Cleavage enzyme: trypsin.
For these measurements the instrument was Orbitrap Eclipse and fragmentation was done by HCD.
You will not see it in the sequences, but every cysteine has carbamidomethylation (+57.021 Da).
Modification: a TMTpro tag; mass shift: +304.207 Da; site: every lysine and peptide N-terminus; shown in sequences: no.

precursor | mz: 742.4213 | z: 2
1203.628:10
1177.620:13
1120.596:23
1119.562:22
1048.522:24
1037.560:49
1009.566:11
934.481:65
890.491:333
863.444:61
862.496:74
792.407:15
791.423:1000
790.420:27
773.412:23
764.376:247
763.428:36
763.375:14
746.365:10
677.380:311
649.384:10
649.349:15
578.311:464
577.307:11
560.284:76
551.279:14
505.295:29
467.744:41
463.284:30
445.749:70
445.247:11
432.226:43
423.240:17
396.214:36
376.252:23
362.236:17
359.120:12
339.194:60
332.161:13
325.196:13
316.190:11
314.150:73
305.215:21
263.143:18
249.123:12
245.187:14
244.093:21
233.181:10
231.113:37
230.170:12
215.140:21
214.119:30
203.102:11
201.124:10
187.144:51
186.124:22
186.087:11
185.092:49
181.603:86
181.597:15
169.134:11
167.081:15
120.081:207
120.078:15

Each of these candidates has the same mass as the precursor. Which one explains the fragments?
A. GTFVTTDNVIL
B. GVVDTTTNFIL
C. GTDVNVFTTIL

The peptide is GTDVNVFTTIL (C). Series b and y, matched ions: 3 for A, 2 for B and 8 for C.

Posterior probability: 99%
Peaks accounted for:
245.187  y2 +IL
362.236  b1 +G
463.284  b2 +T
578.311  b3 +D
677.380  b4 +V
791.423  b5 +N
890.491  b6 +V
1037.560  b7 +F
773.412  b5-H2O
1120.596  b8-H2O
649.384  a4
763.428  a5
862.496  a6
1009.566  a7
185.092  TT-H2O internal
186.124  VN-CO internal
187.144  TI-CO internal
203.102  TT internal
214.119  VN internal
215.140  TI internal
231.113  FT-H2O internal
249.123  FT internal
120.081  immonium F
305.215  whole tag